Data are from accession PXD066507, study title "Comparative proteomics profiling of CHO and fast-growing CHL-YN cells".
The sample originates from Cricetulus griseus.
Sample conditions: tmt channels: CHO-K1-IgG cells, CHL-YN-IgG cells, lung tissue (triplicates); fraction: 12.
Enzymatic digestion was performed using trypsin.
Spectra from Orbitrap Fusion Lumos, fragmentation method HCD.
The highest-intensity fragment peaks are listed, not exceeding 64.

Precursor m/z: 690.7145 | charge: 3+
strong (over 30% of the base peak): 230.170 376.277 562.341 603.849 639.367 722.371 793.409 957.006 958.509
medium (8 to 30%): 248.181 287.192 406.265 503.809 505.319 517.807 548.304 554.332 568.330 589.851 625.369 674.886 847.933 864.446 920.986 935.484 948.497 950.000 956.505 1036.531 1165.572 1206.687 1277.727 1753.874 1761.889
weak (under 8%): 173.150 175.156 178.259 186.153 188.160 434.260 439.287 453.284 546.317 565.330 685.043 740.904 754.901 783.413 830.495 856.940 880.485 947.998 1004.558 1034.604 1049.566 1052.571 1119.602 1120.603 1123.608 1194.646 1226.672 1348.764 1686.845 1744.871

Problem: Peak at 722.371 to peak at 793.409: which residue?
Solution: Observed 71.038, residue mass 71.037, matched to alanine (A).

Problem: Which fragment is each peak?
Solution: tag ion at 230.170 | y1 at 376.277 | b8++ at 639.367 | y4 at 722.371 | b7++ at 603.849 | y5 at 793.409 | y3 at 562.341 | b6++ at 568.330 | y6 at 864.446 | b5++ at 517.807 | y7 at 935.484 | y8 at 1036.531 | b9++ at 674.886 | b1 at 287.192 | y9 at 1165.572 | b3 at 548.304 | b8 at 1277.727 | a2 at 406.265 | b12++ at 847.933 | y2 at 505.319 | b7 at 1206.687 | b2 at 434.260 | precursor-NH3+++ at 685.043 | b10++ at 754.901 | b5 at 1034.604 | b4++ at 453.284 | b11++ at 783.413 | b9 at 1348.764

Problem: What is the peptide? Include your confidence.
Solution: [+229.1629]-GFNK[+229.1629]ETAAAC[+57.0215]GEK[+229.1629]
Certainty: 99%

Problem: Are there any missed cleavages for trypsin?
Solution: 1 missed: after K4.

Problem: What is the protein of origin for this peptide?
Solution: Translin (TSN, P97891), residues 216 to 228; it is shared, with other genes numbering 1.

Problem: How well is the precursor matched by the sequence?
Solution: The mass error is +1.6 ppm, as the calculated m/z is 690.7134.

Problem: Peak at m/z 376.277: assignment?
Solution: Ion: y1. m/z: 376.277. Corresponds to the last residue (K), charge 1+.